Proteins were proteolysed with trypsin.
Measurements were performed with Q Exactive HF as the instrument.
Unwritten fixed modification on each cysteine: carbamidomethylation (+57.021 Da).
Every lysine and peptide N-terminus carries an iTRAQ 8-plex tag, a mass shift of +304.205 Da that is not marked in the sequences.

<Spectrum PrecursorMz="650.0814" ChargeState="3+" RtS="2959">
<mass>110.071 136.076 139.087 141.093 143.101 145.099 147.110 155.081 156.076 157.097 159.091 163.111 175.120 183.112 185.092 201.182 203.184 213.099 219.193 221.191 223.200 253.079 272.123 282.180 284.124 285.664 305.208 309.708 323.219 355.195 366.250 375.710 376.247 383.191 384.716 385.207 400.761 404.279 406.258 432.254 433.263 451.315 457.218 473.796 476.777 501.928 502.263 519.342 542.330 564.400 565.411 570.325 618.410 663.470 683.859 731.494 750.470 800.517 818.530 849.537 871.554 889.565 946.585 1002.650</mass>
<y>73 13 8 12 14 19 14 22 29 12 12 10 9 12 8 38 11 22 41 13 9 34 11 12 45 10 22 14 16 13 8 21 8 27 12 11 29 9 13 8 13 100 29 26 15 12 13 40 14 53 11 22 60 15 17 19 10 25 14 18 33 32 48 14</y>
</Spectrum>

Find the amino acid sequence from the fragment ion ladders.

For precursor m/z 650.0814 and charge 3+: neutral mass 1947.222 Da.

y ladder (C-terminus first), start = water + proton (19.018):
y1 451.315: +432.297 = K(+304.21)
y2 564.400: +113.085 = L/I
y3 663.470: +99.070 = V
y? 849.537: +186.067 = maybe W, or A + D, or E + G; order not shown
y? 946.585: +97.048 = P
Whole peptide (MH+) minus the last y ion: 1001.64 = residues left unassigned

The b series goes from the N-terminus, and its starting value is a proton (1.007):
b1 406.258: +405.251 = T with the terminal +304.21
b2 519.342: +113.084 = L/I
b3 618.410: +99.068 = V
b4 731.494: +113.084 = L/I
b5 818.530: +87.036 = S
b6 889.565: +71.035 = A
b7 1002.650: +113.085 = L/I

So far the sequence reads TLVLSALP<186.067>VLK, with masses in place of the unread parts. Each L may be isoleucine.

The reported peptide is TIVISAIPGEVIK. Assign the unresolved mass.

GE accounts for the 186.067 gap (calc. 186.064).
Total: 1947.223 Da calculated, 1947.222 Da from the precursor.

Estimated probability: 99%
Ion assignments: 282.180 int(AIP); 284.124 int(PGE); 383.191 int(PGEV); 406.258 b1; 451.315 y1; 473.796 y6^2+; 519.342 b2; 564.400 y2; 618.410 b3; 663.470 y3; 731.494 b4; 800.517 b5-H2O; 818.530 b5; 849.537 y5; 871.554 b6-H2O; 889.565 b6; 946.585 y6; 1002.650 b7